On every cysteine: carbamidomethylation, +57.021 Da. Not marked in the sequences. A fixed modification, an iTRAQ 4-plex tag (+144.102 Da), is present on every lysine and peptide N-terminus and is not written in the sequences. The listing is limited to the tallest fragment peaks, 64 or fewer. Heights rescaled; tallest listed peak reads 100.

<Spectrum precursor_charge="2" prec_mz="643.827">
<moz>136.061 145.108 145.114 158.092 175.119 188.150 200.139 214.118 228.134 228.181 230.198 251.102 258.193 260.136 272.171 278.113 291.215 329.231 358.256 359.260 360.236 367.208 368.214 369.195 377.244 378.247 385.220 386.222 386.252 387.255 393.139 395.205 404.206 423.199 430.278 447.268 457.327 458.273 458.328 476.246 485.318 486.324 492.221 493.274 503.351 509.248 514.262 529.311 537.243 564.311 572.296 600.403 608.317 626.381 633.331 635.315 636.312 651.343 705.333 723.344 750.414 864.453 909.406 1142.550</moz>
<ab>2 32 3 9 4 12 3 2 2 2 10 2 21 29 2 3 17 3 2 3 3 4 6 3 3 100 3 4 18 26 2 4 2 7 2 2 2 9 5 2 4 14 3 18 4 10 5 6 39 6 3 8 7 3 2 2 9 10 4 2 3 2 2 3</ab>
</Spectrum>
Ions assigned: intact tag (145.108); NV internal (214.118); b1 (260.136); YN internal (278.113); y1 (291.215); y2-H2O (360.236); y2 (378.247); a2 (395.205); b2 (423.199); y3-NH3 (476.246); y3 (493.274); a3 (509.248); y8^2+ (514.262); b3 (537.243); y4 (564.311); a4 (608.317); y5-H2O (633.331); prec-NH3^2+ (635.315); b4 (636.312); y5 (651.343); b5-H2O (705.333); b5 (723.344); y6 (750.414); y7 (864.453); b7 (909.406)
Peptide: DYNVSAN(deam)SK
Conf.: 0.99
Mods: deamidation on N7 | Calculated mass: 1285.6394 Da | Cleavages seen: 8 of 8 | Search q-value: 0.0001 | Source protein: L-lactate dehydrogenase C chain (Ldhc, P00342) | Taxon: Mus musculus | Order taken from the database: none

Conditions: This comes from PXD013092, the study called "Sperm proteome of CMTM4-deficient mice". The sample derives from Mus musculus. The protease used was trypsin. The instrument was Q Exactive.